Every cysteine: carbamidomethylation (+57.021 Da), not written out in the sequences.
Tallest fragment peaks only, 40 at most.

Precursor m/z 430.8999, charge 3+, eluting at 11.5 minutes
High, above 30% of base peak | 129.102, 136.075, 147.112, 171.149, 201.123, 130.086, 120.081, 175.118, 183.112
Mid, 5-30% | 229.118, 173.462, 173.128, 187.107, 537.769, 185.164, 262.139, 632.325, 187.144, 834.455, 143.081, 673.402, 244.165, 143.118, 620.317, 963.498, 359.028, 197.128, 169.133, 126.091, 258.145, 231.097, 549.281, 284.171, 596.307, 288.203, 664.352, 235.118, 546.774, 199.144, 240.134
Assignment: VVEESTKELEK (high)
Theoretical neutral mass: 1289.6715 Da
Error: +5.0 ppm
Matched intensity: 37%
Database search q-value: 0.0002
Order not fixed by the main ion series: S5-E10
Fragment ions:
147.11,y1
834.46,y7
963.50,y8
546.77,y9^2+
596.31,y10^2+
199.14,b2
129.10,y1-18
130.09,y1-17
258.15,y2-18
537.77,y9-18^2+
171.15,a2

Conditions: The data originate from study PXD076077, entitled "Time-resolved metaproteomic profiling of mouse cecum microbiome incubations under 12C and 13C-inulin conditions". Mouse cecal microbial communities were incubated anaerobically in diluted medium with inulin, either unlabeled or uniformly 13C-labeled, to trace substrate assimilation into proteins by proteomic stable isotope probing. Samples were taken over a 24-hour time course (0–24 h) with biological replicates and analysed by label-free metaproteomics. Proteolytic enzyme: trypsin. Note that the data were acquired on Orbitrap Fusion with HCD fragmentation.